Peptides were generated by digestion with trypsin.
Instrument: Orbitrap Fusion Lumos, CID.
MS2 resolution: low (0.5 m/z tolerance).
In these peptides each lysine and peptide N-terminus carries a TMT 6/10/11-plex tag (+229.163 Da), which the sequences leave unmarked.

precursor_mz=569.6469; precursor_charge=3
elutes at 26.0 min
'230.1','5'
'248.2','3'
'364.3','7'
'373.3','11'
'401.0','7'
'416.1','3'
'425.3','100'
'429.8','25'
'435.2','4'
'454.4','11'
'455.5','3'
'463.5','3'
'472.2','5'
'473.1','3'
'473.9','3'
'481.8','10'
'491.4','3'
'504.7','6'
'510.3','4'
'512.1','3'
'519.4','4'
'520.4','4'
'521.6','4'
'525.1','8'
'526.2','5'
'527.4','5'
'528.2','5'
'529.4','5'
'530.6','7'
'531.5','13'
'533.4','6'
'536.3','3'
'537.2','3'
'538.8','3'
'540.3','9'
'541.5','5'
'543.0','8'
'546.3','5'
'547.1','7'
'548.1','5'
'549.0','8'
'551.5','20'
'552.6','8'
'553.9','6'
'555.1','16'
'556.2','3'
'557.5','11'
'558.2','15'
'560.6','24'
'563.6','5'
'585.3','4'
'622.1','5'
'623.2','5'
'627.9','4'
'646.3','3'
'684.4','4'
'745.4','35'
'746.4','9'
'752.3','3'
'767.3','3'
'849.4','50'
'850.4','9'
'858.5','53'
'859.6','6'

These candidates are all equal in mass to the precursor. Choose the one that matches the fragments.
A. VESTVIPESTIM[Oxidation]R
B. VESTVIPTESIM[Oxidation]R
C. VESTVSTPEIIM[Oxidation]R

Candidate A: VESTVIPESTIM[Oxidation]R. How many b and y ions match? 11 for A, 9 for B and 6 for C.

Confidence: 0.99
Ions assigned: 435.2: y3; 536.3: y4; 623.2: y5; 752.3: y6; 849.4: y7; 425.3: y7²⁺; 481.8: y8²⁺; 531.5: y9²⁺; 646.3: b4; 745.4: b5; 373.3: b5²⁺; 858.5: b6; 429.8: b6²⁺; 746.4: b5 M+1; 850.4: y7 M+1; 859.6: b6 M+1